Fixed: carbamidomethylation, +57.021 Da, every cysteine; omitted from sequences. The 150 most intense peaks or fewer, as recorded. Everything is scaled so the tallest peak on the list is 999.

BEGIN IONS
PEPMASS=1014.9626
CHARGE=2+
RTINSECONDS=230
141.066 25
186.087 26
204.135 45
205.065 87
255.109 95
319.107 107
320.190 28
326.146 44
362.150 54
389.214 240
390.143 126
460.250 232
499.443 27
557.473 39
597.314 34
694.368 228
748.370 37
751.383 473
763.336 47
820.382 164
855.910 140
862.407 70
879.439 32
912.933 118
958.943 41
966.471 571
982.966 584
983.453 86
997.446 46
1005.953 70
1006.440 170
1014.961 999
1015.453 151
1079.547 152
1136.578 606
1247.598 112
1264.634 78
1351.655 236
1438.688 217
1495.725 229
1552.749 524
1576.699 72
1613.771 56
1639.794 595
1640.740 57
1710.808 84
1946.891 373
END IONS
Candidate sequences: {"GM(ox)NASGGSSQGLSQGPHAGQGK": "99%"}
Modifications: oxidation on M2; Chemical formula: C79H129N29O32S; Calculated monoisotopic mass: 2027.9079 Da; Mass error: +1.3 ppm; Bond coverage: 18 of 21; Source protein: Uncharacterized protein (SMACR_01240, A0A8S8ZG55); Protein positions: 105-126; Residues the ladder does not order: G1-M2, G19-Q20, G21-K22
Peak identities: 204.135: y2, 389.214: y4, 460.250: y5, 597.314: y6, 694.368: y7, 751.383: y8, 879.439: y9, 966.471: y10, 1079.547: y11, 1136.578: y12, 1264.634: y13, 1351.655: y14, 1438.688: y15, 1495.725: y16, 748.370: y16++, 1552.749: y17, 1639.794: y18, 820.382: y18++, 1710.808: y19, 855.910: y19++, 912.933: y20++, 205.065: b2, 319.107: b3, 390.143: b4, 862.407: y9-NH3, 1247.598: y13-NH3, 141.066: b2-CH4SO, 255.109: b3-CH4SO, 326.146: b4-CH4SO, 1576.699: b18-CH4SO, 362.150: a4, 982.966: precursor-CH4SO++, 1005.953: precursor-H2O++, 1006.440: precursor-NH3++, 1014.961: precursor++, 186.087: int(NA)

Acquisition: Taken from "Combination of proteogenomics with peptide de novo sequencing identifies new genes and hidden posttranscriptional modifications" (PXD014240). Source species: Sordaria macrospora. Sample details: strain: R19027 (wild type); genotype: wild type; genome: PRJNA391581; material: mycelium; time: 7 days; medium: BMM liquid medium; method: trypsin digestion, pH 8. Protein digestion was performed with trypsin.